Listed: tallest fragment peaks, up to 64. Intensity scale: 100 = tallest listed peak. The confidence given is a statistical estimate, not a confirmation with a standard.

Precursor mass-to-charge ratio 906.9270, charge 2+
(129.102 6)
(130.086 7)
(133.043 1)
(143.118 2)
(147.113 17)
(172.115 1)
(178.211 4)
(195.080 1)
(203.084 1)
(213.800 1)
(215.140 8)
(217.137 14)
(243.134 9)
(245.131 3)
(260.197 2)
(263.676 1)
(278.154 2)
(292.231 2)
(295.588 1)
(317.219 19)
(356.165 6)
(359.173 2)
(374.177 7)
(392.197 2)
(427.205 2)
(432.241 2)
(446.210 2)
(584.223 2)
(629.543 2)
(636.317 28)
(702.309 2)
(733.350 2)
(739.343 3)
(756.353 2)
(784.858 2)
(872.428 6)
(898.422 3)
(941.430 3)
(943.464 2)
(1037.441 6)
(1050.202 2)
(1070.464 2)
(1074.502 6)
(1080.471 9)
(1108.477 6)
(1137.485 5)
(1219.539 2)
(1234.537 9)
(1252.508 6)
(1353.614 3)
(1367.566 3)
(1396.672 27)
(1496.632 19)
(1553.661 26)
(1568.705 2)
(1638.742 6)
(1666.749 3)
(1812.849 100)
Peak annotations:
ion	m/z
prec	1812.849
y12	1396.672
b14	1553.661
y3	317.219
b13	1496.632
y1	147.113
a2	217.137
b11	1234.537
internal LE	243.134
internal LE-28	215.140
y1-17	130.086
y1-18	129.102
a15	1638.742
b8	872.428
b10	1074.502
b15	1666.749
y8	941.430
b2	245.131
y6	739.343
prec-17(2+)	898.422
y4	432.241
y14	1568.705
y13(2+)	756.353
b9	943.464
y14(2+)	784.858
y2	260.197
y9	1070.464
internal AM	203.084
imm. C(cam)	133.043
Suggested sequence: MLGN[+0.9840]GRLEAMC[+57.0215]FDGIK
Assignment confidence: firm
Mods: deamidation on N4 and carbamidomethylation on C11 | Precursor error: +1.4 ppm | Cleavages seen: 12 of 15 | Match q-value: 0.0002 | Species: Spodoptera frugiperda

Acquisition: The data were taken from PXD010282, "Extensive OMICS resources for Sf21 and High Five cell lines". The study covers Spodoptera frugiperda and Trichoplusia ni. The sample: strain: High Five; material: cells; extract: tryptic peptides, high pH reversed-phase prefractionated; method: MaxQuant Andromeda peak list, HCD FTMS. Digestion: trypsin. These are deconvoluted peaks, so an ion of higher charge, the precursor included, can appear at its 1+ m/z.